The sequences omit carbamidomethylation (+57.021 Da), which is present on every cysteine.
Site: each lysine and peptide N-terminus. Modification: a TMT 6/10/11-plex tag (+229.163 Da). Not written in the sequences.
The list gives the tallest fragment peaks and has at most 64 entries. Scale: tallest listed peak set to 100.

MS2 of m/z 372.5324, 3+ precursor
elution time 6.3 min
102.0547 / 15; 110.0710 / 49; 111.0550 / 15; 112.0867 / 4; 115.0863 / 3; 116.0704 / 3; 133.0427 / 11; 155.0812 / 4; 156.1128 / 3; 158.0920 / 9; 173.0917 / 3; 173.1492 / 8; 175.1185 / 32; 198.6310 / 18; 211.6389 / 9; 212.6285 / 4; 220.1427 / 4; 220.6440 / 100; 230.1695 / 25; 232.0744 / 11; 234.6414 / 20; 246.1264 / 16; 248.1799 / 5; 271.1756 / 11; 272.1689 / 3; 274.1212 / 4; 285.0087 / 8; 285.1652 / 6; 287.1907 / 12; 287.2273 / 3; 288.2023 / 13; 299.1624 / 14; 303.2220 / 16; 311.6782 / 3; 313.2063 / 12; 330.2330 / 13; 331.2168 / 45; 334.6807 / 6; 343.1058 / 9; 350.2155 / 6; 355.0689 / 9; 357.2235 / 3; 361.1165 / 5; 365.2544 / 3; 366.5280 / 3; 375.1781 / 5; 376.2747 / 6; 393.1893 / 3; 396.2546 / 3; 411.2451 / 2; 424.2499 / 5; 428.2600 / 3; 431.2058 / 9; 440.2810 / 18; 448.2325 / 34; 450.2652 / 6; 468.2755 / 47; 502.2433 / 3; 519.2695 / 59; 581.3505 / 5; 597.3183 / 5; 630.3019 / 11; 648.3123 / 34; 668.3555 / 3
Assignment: THEACIR
Estimated probability: 0.99
Modifications: only the fixed ones
Formula: C43[13C]4H79N14[15N]O14S
Calculated mass: 1114.5756 Da
Explained intensity: 65%
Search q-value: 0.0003
Taxon: Chaetomium thermophilum
Identified fragments: y1 (175.1185), y2 (288.2023), y3 (448.2325), y4 (519.2695), y5 (648.3123), y6 2+ (393.1893), b1 (331.2168), b2 (468.2755), b2 2+ (234.6414), b3 (597.3183), b3 2+ (299.1624), b4 (668.3555), b4 2+ (334.6807), y1-NH3 (158.0920), y2-NH3 (271.1756), y3-NH3 (431.2058), y4-NH3 (502.2433), y5-H2O (630.3019), b2-H2O (450.2652), a1 (303.2220), a2 (440.2810), prec-H2O 3+ (366.5280), internal-AC (232.0744), internal-CI-CO (246.1264), internal-CI (274.1212), internal-EAC-H2O (343.1058), internal-EAC (361.1165), E immonium (102.0547), H immonium (110.0710), R-NH3 immonium (112.0867), C(cam) immonium (133.0427), tag ion (230.1695)

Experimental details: organism=Thermochaetoides thermophila. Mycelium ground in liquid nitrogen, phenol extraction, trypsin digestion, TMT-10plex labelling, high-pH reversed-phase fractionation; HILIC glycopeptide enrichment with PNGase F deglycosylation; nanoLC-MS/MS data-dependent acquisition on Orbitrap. Protein digestion was performed with trypsin. Acquisition details: instrument Q Exactive Plus, fragmentation HCD.